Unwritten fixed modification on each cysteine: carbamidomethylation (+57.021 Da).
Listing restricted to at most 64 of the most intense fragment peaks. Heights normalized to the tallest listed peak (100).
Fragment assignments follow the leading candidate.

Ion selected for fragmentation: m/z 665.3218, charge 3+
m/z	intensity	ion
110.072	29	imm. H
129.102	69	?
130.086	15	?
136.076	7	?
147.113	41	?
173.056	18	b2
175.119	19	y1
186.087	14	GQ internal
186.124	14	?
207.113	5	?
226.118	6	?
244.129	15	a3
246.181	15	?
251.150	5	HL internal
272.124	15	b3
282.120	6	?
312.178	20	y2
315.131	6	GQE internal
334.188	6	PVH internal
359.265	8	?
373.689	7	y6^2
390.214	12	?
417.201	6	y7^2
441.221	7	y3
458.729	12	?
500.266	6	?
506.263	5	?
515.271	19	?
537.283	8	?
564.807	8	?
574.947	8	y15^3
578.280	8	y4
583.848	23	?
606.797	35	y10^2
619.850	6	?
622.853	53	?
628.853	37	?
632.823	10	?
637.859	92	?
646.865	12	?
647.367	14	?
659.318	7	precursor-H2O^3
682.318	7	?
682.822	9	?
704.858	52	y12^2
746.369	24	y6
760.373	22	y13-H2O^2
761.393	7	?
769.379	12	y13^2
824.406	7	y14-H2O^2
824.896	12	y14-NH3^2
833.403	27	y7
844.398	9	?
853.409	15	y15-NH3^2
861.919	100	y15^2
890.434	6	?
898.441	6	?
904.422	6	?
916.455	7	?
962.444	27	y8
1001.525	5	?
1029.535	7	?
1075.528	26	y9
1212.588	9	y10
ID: DGVGQEPVHLESPAHEHR (confidence 99%)
PTMs: none | Formula: C84H128N28O29 | Matched intensity: 49% | Cleavages seen: 13 of 17 | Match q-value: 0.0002

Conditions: The protease here was trypsin. The instrument used was Q Exactive HF-X.